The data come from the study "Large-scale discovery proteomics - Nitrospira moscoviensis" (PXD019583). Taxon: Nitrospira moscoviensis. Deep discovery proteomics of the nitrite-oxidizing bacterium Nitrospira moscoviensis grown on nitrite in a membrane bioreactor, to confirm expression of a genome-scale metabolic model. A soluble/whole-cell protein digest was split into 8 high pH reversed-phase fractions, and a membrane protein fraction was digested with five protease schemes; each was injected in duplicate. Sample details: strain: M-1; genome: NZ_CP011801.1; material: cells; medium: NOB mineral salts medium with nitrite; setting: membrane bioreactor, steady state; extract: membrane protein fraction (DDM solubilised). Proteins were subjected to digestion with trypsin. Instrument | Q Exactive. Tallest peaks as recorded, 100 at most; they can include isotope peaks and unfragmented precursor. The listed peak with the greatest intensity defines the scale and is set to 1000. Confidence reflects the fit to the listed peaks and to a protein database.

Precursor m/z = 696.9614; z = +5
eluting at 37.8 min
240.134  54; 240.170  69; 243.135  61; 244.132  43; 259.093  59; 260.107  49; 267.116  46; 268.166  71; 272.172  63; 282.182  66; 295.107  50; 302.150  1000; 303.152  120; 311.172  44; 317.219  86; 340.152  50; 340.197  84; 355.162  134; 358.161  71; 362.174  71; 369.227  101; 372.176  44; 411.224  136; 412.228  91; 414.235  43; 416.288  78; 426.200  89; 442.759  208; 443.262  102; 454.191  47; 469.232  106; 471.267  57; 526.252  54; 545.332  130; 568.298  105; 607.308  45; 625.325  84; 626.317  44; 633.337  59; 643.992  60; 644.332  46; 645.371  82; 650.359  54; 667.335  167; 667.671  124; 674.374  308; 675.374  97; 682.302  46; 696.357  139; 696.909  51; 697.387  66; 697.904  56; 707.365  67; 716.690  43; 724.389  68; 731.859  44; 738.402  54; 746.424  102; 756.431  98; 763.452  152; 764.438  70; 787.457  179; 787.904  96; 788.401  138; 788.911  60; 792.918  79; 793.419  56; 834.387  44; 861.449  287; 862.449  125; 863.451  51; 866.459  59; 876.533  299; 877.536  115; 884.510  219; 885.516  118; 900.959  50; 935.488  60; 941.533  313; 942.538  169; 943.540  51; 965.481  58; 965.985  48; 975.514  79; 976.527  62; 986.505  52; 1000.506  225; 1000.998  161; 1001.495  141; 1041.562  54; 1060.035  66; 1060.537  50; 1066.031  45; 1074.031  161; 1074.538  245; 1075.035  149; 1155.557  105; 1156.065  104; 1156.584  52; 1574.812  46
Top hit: SFREILDGKYDHLPEQAFYMVGPIEEVVAK
Reliability: confident
Chemical formula: C160H242N38O47S
Monoisotopic mass: 3479.7435 Da
Error: +7.8 ppm
Matched intensity: 49%
Source protein: ATP synthase subunit beta (atpD, A0A0K2G7Z8)
Residues: 443-472
Organism: Nitrospira moscoviensis
Neutral mass: 3479.771 Da
Order not shown by the fragments: S1-I5, G8-L13, P14-E15, Q16-A17, M20-V21, V28-K30
Ion assignments: 268.17 GPI internal, 317.22 y3, 340.15 EEV-H2O internal, 355.16 PEQ internal, 358.16 EEV internal, 372.18 IEE internal, 414.24 LDGK internal, 416.29 y4, 426.20 PEQA internal, 442.76 y8++, 443.26 y8++ isotope, 469.23 PIEE internal, 471.27 y9++, 545.33 y5, 568.30 PIEEV internal, 633.34 b5, 667.34 b17+++, 667.67 b17+++ isotope, 674.37 y6, 675.37 y6 isotope, 746.42 b6, 787.46 y7, 787.90 b13++, 788.40 b13++ isotope, 861.45 b7, 862.45 b7 isotope, 863.45 b7 2nd isotope, 884.51 y8, 885.52 y8 isotope, 900.96 b15++, 941.53 y9, 942.54 y9 isotope, 943.54 y9 2nd isotope, 1000.51 b17++, 1074.03 b18++, 1074.54 b18++ isotope, 1075.04 b18++ 2nd isotope, 1155.56 b19++, 1156.07 b19++ isotope, 1574.81 b13